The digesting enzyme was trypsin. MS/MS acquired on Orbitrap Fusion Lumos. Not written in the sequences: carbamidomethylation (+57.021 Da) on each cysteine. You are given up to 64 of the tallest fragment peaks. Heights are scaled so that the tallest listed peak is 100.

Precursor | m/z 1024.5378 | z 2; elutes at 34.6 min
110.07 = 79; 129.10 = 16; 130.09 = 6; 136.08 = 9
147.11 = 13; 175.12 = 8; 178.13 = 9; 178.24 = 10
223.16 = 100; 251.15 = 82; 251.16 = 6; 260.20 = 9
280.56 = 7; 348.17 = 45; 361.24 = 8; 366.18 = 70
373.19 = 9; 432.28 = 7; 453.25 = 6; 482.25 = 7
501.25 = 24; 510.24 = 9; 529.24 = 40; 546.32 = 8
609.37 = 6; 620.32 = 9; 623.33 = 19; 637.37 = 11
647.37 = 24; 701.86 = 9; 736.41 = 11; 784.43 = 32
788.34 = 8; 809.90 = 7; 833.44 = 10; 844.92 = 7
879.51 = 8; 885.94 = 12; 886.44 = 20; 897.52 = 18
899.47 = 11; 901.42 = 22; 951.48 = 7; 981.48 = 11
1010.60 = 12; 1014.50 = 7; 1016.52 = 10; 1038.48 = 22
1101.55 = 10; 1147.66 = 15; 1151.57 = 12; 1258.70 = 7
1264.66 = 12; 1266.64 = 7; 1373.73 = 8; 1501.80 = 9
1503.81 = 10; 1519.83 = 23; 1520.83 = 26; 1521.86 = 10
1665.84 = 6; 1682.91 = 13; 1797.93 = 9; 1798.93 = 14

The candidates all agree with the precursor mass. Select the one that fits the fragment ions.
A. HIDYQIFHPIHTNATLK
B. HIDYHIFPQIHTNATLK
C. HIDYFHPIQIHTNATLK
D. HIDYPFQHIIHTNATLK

Choice D, HIDYPFQHIIHTNATLK. A count of matched b and y ions gives 18 for A, 18 for B, 18 for C and 22 for D.

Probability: 99%
Marked peaks:
147.11: y1
260.20: y2
361.24: y3
432.28: y4
546.32: y5
647.37: y6
784.43: y7
897.52: y8
1010.60: y9
1147.66: y10
1519.83: y13
1682.91: y14
1797.93: y15
899.47: y15++
251.15: b2
366.18: b3
529.24: b4
901.42: b7
1038.48: b8
1151.57: b9
1264.66: b10
951.48: b16++
129.10: y1-H2O
130.09: y1-NH3
879.51: y8-H2O
1258.70: y11-NH3
833.44: y14-NH3++
348.17: b3-H2O
885.94: b15-H2O++
223.16: a2
501.25: a4
373.19: int PFQ
510.24: int PFQH
623.33: int PFQHI
736.41: int PFQHII
110.07: imm. H
136.08: imm. Y
886.44: b15-H2O++ isotope
1520.83: y13 isotope
1798.93: y15 isotope